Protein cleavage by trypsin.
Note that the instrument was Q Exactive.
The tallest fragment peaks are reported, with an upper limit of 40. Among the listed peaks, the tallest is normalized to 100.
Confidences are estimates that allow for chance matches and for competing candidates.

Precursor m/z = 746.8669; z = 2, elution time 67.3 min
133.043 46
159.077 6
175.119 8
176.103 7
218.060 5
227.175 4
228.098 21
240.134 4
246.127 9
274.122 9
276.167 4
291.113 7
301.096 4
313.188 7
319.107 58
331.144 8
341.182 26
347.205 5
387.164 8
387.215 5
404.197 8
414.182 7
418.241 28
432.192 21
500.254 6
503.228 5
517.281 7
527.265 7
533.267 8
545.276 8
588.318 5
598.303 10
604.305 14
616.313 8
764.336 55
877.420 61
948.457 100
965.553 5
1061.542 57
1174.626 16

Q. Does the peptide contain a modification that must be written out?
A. Yes. Modification entry: carbamidomethylation on C3 and carbamidomethylation on C8.

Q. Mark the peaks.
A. 175.119 y1 +R | 276.167 y2 +T | 347.205 y3 +A | 418.241 y4 +A | 533.267 y5 +D | 604.305 y6 +A | 764.336 y7 +C(cam) | 877.420 y8 +L | 948.457 y9 +A | 1061.542 y10 +L | 1174.626 y11 +L | 159.077 b2 +TG | 319.107 b3 +C(cam) | 432.192 b4 +L | 545.276 b5 +L | 616.313 b6 +A | 301.096 b3-H2O | 414.182 b4-H2O | 527.265 b5-H2O | 598.303 b6-H2O | 291.113 a3 | 404.197 a4 | 517.281 a5 | 588.318 a6 | 218.060 int GC(cam) | 227.175 int LL | 246.127 int C(cam)L-CO | 274.122 int C(cam)L | 331.144 int GC(cam)L | 133.043 immonium C(cam)

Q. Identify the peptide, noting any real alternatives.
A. TGC(cam)LLALC(cam)ADAATR (confident, 99%)